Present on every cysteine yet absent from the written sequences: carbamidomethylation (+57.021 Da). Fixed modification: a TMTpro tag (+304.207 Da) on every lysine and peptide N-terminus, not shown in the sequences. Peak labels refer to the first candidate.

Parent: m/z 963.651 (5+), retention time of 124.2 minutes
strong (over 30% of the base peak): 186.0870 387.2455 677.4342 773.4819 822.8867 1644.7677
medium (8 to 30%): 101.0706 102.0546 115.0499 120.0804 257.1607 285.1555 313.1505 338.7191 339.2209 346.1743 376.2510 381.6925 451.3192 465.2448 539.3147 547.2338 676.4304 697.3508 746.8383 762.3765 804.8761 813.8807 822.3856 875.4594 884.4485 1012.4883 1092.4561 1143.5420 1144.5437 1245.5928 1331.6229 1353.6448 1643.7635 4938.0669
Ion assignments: 451.32 is y1 +K, 676.43 is y3 +PQ, 338.72 is y3^2, 773.48 is y4 +P, 387.25 is y4^2, 376.25 is b1 +A, 539.31 is b2 +Y, 1012.49 is b6, 101.07 is immonium Q, 102.05 is immonium E, 120.08 is immonium F
Likeliest peptide: AYSQEEIT(+79.97)QGFEETGDTLY(+79.97)APYSTHFQLQNQPPQK 15%; else AYSQEEIT(+79.97)QGFEETGDTLYAPY(+79.97)STHFQLQNQPPQK 15%; else AYS(+79.97)QEEITQGFEETGDTLY(+79.97)APYSTHFQLQNQPPQK 5%; else AYS(+79.97)QEEITQGFEETGDTLYAPY(+79.97)STHFQLQNQPPQK 5%; else anything else 60%
The fragments leave the site open.
Neutral mass: 4813.219 Da

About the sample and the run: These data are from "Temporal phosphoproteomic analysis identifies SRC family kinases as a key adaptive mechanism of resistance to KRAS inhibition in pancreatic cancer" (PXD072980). Derived from Homo sapiens. Conditions of this sample: strain: SU.86.86; material: pancreatic cancer cells. Protein cleavage by trypsin. MS instrument: Orbitrap Exploris 480 | fragmentation: HCD.